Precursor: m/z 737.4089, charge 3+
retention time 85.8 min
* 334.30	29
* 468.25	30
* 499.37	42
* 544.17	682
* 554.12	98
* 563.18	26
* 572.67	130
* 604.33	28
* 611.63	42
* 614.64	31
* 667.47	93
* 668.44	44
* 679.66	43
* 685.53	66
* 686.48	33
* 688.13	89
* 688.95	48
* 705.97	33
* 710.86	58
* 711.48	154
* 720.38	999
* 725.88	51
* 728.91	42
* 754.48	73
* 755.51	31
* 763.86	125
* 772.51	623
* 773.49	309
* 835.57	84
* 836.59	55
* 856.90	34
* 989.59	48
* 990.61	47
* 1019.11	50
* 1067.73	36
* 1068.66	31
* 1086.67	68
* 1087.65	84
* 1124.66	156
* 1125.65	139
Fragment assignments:
  499.37 y5
  667.47 y7 +PA
  334.30 y7 2+
  835.57 y9 +PA
  989.59 y11 +PG
  1086.67 y12 +P
  544.17 y12 2+
  572.67 y13 2+ +G
  720.38 y16 2+ +PPT
  685.53 b5
  1067.73 b9
  1124.66 b10 +G
  611.63 b11 2+ +P
  763.86 y17 2+ or b15-H2O 2+
  772.51 b6 or b15 2+
  668.44 y7 isotope
  686.48 b5 isotope
  836.59 y9 isotope
  1068.66 b9 isotope
  1125.65 b10 isotope
Potential peptides:
#1 (+229.16)-TSGPLSPPTGPPGPAPAGPAVR, 90%
Mods: a TMT 6/10/11-plex tag on the N-terminus; Calculated monoisotopic mass: 2209.2058 Da; Share of listed intensity explained: 72%; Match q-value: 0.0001; Organism: Homo sapiens; Observed mass: 2209.205 Da

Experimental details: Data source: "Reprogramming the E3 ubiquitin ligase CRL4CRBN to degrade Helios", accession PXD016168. The sample under study is from Homo sapiens. Conditions of this sample: run type: fraction series; strain: Jurkat; material: cells; health: T-cell acute lymphoblastic leukemia cell line; time: 4 hours; tmt channels: vehicle (DMSO) x3, ALV1 1 µM, ALV2 1 µM; fraction: 11. Digest: trypsin. MS/MS on Orbitrap Fusion Lumos, fragmentation by CID. Fragment tolerance: 0.5 m/z.